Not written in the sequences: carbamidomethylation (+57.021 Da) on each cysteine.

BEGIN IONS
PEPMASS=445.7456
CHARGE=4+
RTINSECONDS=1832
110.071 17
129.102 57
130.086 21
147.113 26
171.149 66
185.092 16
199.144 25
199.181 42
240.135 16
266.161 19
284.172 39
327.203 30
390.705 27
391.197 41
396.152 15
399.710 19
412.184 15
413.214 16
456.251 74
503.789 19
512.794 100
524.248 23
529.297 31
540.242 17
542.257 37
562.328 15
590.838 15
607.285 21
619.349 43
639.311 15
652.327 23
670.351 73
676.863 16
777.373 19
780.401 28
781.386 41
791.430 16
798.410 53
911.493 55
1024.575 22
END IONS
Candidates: {"VVQTDGGVLLQKEEHK": "confident"}
Modifications: none
Chemical formula: C77H130N22O26
Intensity explained: 83%
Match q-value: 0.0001
Protein: Plastid-lipid-associated protein 8 (KIW84_060874, A0A9D4W436)
Protein positions: 67-82
Taxon: Pisum sativum
Measured neutral mass: 1778.953 Da
Order taken from the database: none
Interpreted peaks:
147.113  y1
284.172  y2
413.214  y3
542.257  y4
670.351  y5
798.410  y6
399.710  y6^2
911.493  y7
456.251  y7^2
1024.575  y8
512.794  y8^2
562.328  y9^2
590.838  y10^2
619.349  y11^2
676.863  y12^2
199.144  b2
327.203  b3
129.102  y1-H2O
130.086  y1-NH3
266.161  y2-H2O
524.248  y4-H2O
780.401  y6-H2O
781.386  y6-NH3
390.705  y6-H2O^2
391.197  y6-NH3^2
503.789  y8-H2O^2
639.311  b7-H2O
171.149  a2
396.152  internal EEH
110.071  H immonium

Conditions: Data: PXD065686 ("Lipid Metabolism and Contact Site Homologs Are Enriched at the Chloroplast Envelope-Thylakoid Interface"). Sample source (organism): Lathyrus oleraceus. The sample: material: chloroplast membrane fraction; extract: sucrose gradient membrane fraction, in-gel tryptic digest. Protease used: trypsin. Mass spectrometer: Orbitrap Eclipse.